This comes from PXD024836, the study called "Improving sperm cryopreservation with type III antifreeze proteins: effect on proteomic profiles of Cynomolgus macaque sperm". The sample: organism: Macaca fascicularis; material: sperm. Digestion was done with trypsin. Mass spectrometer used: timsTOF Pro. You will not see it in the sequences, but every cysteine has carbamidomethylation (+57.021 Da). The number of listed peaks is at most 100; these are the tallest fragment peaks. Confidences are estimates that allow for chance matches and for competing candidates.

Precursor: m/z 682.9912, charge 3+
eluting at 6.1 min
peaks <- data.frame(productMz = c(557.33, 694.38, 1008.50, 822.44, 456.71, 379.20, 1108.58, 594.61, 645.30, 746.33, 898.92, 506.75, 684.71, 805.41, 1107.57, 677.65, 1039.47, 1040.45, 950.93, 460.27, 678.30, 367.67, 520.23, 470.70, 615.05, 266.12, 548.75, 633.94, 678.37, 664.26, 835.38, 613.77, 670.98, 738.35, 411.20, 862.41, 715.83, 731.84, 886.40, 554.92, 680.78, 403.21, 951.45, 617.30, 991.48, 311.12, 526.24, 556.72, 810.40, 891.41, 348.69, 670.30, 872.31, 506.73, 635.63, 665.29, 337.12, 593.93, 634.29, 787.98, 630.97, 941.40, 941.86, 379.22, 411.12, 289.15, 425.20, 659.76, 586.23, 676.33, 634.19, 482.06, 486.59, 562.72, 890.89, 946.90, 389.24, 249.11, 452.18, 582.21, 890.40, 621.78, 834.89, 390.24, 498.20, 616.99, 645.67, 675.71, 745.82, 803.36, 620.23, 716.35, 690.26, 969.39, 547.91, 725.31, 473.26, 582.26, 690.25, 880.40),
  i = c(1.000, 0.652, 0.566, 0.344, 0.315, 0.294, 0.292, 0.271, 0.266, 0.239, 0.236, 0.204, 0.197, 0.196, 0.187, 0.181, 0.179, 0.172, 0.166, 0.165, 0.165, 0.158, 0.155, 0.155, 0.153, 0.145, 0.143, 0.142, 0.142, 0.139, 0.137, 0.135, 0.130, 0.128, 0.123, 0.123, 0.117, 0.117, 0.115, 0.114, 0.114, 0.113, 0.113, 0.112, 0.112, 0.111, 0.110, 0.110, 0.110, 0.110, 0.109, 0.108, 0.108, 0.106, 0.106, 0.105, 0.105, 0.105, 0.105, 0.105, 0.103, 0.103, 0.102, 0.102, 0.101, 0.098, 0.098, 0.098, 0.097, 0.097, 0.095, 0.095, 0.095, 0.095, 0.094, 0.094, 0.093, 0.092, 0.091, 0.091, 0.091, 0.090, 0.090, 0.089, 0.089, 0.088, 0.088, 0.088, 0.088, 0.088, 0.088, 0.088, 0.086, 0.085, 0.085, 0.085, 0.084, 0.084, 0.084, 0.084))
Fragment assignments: 389.24 (y3 +LEK), 460.27 (y4 +A), 557.33 (y5 +P), 694.38 (y6 +H), 822.44 (y7 +Q), 1008.50 (y9 +GE), 1107.57 (y10 +V), 715.83 (y12++ +CY), 834.89 (y14++ +HT), 898.92 (y15++ +Q), 645.30 (y16+++ +H), 379.20 (b3 +IHQ), 617.30 (b5 +HT), 470.70 (b7++ +CY), 1039.47 (b8 +V), 548.75 (b9++ +G), 745.82 (b12++ +EQH), 886.40 (b15++ +PAL), 950.93 (b16++ +E), 805.41 (y7-NH3), 403.21 (y7-NH3++), 991.48 (y9-NH3), 890.40 (y15-NH3++), 835.38 (y14++ isotope)
Putative peptide: IHQHTCYVGEQHPALEK
Conf.: 0.99
Alternatives: none in contention
PTMs: only the fixed ones | Elemental formula: C89H135N27O27S | Monoisotopic mass: 2045.9741 Da | Bonds covered: 14 of 16 | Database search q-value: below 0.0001